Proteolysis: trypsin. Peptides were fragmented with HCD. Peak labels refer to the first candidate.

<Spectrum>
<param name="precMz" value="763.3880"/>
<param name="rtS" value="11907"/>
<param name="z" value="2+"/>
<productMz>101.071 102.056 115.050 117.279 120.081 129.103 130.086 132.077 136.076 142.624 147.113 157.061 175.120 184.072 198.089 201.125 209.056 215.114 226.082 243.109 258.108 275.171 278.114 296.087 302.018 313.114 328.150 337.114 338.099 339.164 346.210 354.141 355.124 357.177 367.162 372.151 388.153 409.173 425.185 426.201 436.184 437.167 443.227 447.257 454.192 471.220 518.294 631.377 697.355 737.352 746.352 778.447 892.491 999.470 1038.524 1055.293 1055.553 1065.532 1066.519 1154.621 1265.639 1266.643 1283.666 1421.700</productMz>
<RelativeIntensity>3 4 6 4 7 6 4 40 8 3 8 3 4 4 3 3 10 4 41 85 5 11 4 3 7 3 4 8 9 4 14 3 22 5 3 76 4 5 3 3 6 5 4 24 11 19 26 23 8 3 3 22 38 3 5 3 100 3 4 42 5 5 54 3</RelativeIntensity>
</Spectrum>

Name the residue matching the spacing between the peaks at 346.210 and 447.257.
The interval measures 101.047 and matches threonine (T), residue mass 101.048.

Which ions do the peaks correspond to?
- y1, 147.113
- y3, 275.171
- y4, 346.210
- y5, 447.257
- y6, 518.294
- y7, 631.377
- y8, 778.447
- y9, 892.491
- y10, 1055.553
- y11, 1154.621
- y12, 1283.666
- b2, 243.109
- b3, 372.151
- b4, 471.220
- y1-H2O, 129.103
- y1-NH3, 130.086
- y2-NH3, 201.125
- y10-NH3, 1038.524
- y12-NH3, 1266.643
- y13-H2O^2+, 697.355
- b2-NH3, 226.082
- b3-H2O, 354.141
- b3-NH3, 355.124
- b4-NH3, 454.192
- a2, 215.114
- a4, 443.227
- internal-QE, 258.108
- internal-YN, 278.114
- internal-QEV-H2O, 339.164
- internal-QEV, 357.177
- internal-YNF, 425.185
- immonium Q, 101.071
- immonium E, 102.056
- immonium F, 120.081
- immonium Y, 136.076

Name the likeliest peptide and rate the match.
1) NQEVYNFLATAGAK [99%]

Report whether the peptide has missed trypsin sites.
No site was missed.

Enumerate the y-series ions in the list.
y1, y3, y4, y5, y6, y7, y8, y9, y10, y11 and y12.

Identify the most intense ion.
The peak at m/z 1055.553 is y10: the last 10 residues (YNFLATAGAK), charge 1+.